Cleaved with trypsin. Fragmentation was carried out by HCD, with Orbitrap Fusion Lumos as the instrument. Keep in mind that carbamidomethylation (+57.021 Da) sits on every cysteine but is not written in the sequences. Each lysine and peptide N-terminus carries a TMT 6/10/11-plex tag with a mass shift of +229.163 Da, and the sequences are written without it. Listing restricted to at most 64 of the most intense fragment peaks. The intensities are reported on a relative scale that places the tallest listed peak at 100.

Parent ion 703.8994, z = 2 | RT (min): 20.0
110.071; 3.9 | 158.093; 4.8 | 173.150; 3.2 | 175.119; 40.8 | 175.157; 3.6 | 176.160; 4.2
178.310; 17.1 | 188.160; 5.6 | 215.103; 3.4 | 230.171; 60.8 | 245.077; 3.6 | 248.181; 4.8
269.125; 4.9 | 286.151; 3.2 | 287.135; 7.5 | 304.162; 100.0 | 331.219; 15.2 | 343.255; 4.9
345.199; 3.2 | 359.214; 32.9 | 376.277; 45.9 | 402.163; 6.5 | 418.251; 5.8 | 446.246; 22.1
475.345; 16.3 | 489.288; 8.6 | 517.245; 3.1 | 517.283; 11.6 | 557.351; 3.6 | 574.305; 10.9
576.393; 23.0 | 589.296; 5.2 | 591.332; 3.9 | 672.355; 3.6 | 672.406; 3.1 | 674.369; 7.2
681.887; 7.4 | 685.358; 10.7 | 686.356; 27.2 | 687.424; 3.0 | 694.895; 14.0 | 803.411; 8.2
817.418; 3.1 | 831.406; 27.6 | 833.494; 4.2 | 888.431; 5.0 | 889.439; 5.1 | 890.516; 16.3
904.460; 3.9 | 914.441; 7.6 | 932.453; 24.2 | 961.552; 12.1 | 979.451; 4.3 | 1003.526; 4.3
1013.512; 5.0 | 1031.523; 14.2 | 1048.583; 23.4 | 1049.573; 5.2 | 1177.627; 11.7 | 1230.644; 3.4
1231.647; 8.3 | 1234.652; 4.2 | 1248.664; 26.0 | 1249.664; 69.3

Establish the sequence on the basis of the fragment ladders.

With m/z 703.8994 and charge 2+, the precursor has a neutral mass of 1405.784 Da.

y series from the C-terminal end, starting value H2O + H+ (19.018):
y1 376.277: +357.259 = K(+229.16)
y2 475.345: +99.068 = V
y3 576.393: +101.048 = T
y5 833.494: +257.101 = a mass that would fit A + W, or C(+57.02) + P, or E + Q
y6 890.516: +57.022 = G
y7 961.552: +71.036 = A
y8 1048.583: +87.031 = S
Spacing between the final y ion and MH+: 358.21 = E with the terminal +229.16

For the b series, read from the N-terminus and start from a proton (1.007):
b1 359.214: +358.207 = E with the terminal +229.16
b2 446.246: +87.032 = S
b3 517.283: +71.037 = A
b4 574.305: +57.022 = G
b6 831.406: +257.101 = a mass that would fit A + W, or C(+57.02) + P, or E + Q
b7 932.453: +101.047 = T
b8 1031.523: +99.070 = V
(MH+ - H2O) less the final b ion: 357.26 = K(+229.16)

Together the steps give ESAG[257.101 Da]TVK, with each open stretch written as its mass.

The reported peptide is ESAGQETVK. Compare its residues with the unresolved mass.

Gap 257.101 -> QE (257.101)
Whole peptide: calculated 1405.782 Da, measured 1405.784.

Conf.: near certain, 99%
Annotated peaks: cleaved tag 230.171, a1 331.219, b1 359.214, y1 376.277, a2 418.251, b2 446.246, y2 475.345, a3 489.288, b3 517.283, b4 574.305, y3 576.393, y4-H2O 687.424, precursor-H2O++ 694.895, a6 803.411, b6 831.406, y5 833.494, y6 890.516, a7 904.460, b7-H2O 914.441, b7 932.453, y7 961.552, a8 1003.526, b8-H2O 1013.512, b8 1031.523, y8 1048.583